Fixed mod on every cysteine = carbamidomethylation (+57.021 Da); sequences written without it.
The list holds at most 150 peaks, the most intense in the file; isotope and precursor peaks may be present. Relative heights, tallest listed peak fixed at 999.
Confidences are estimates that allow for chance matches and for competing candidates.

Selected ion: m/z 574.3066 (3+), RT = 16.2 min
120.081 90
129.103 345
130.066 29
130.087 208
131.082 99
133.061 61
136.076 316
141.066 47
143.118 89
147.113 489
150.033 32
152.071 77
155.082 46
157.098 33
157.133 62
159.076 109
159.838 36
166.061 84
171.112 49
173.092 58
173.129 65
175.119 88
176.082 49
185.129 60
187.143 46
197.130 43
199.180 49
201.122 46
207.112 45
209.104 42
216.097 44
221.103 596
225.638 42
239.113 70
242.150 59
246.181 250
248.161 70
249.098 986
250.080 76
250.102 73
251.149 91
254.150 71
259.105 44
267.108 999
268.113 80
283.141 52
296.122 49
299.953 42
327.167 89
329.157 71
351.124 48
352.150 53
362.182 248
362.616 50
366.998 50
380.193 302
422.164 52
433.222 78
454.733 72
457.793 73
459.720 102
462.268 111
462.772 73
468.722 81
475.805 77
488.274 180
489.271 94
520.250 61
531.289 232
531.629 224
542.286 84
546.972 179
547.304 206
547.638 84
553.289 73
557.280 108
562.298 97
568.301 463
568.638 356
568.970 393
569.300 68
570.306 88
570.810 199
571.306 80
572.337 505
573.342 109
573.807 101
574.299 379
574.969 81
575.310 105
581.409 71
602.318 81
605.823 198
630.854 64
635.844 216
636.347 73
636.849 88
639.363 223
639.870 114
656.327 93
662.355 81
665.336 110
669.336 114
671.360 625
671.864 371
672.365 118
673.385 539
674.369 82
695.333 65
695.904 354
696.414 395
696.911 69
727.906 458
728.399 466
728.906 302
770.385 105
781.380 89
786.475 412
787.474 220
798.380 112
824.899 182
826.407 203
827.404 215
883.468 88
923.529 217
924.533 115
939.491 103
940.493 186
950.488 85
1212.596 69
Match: EHLASM(+15.99)IHLTPTQVK
Confidence in the match: 99%
Mass error: +0.1 ppm
Share of listed intensity explained: 57%
Backbone bonds with an ion: 10 of 14
Ions assigned: 147.11 = y1+; 246.18 = y2+; 572.34 = y5+; 673.39 = y6+; 786.48 = y7+; 923.53 = y8+; 462.27 = y8++; 635.84 = y11++; 671.36 = y12++; 727.91 = y13++; 531.29 = y14+++; 267.11 = b2+; 380.19 = b3+; 798.38 = b7+; 129.10 = y1-H2O+; 130.09 = y1-NH3+; 639.36 = y12-CH4SO++; 662.36 = y12-H2O++; 695.90 = y13-CH4SO++; 249.10 = b2-H2O+; 362.18 = b3-H2O+; 433.22 = b4-H2O+; 520.25 = b5-H2O+; 665.34 = b12-H2O++; 239.11 = a2+; 770.39 = a7+; 568.30 = precursor-H2O+++; 131.08 = internal AS-CO; 141.07 = internal AS-H2O; 157.13 = internal LA-CO; 159.08 = internal AS; 185.13 = internal LA; 251.15 = internal HL; 327.17 = internal PTQ; 250.10 = b2-H2O+ 13C; 268.11 = b2+ 13C; 462.77 = y8++ 13C; 568.64 = precursor-H2O+++ 13C; 568.97 = precursor-H2O+++ 13C2; 569.30 = precursor-H2O+++ 13C3; 573.34 = y5+ 13C; 636.35 = y11++ 13C; 636.85 = y11++ 13C2; 639.87 = y12-CH4SO++ 13C; 671.86 = y12++ 13C; 672.37 = y12++ 13C2; 787.47 = y7+ 13C; 924.53 = y8+ 13C

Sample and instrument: Sampled organism(s): Homo sapiens. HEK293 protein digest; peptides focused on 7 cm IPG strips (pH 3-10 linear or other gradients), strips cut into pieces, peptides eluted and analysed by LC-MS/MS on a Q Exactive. Sample details: run type: fraction series; strain: HEK293; material: cells; fraction: 16. Cleaved with trypsin. Fragmentation method: HCD.